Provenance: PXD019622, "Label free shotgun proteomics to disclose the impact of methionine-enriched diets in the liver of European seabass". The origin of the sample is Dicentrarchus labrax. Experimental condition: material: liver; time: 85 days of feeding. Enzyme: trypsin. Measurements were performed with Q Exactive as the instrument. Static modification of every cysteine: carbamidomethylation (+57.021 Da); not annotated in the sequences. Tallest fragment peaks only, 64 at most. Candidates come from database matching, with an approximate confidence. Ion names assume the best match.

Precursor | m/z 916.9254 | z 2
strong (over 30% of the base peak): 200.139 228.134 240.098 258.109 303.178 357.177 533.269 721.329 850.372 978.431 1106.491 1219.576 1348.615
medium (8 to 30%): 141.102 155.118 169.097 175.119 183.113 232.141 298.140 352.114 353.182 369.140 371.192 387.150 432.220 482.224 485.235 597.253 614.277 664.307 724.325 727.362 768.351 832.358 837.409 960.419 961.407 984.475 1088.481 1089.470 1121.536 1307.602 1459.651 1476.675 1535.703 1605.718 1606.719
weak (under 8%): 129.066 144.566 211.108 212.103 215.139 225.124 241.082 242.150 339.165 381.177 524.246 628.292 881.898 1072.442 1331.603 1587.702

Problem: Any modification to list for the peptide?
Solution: No, nothing to report.

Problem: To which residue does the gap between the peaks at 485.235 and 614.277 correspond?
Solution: Measured gap 129.042 versus residue mass 129.043: a match to glutamate (E).

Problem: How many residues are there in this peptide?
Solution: A total of 16 residues.

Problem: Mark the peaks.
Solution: y1 +R = 175.119, y2 +G = 232.141, y3 +A = 303.178, y4 +E = 432.220, y5 +T = 533.269, y6 +M = 664.307, y7 +G = 721.329, y8 +E = 850.372, y9 +Q = 978.431, y10 +Q = 1106.491, y11 +L = 1219.576, y12 +E = 1348.615, y13 +Q = 1476.675, y14 +E = 1605.718, b2 +NI = 228.134, b3 +E = 357.177, b4 +Q = 485.235, b5 +E = 614.277, b6 +L = 727.362, y8-H2O = 832.358, y9-H2O = 960.419, y9-NH3 = 961.407, y10-H2O = 1088.481, y10-NH3 = 1089.470, y13-NH3 = 1459.651, y14-H2O = 1587.702, b2-NH3 = 211.108, b3-H2O = 339.165, b5-NH3 = 597.253, b7-H2O = 837.409, a2 = 200.139, internal AG = 129.066, internal EQ-H2O = 240.098, internal LQ = 242.150, internal EQ = 258.109, internal IEQ-H2O = 353.182, internal EQE-H2O = 369.140, internal IEQ = 371.192, internal EQE = 387.150, y14 isotope = 1606.719

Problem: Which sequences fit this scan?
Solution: NIEQELQQEGMTEAGR [0.99]

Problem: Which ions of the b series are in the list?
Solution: b2, b3, b4, b5 and b6.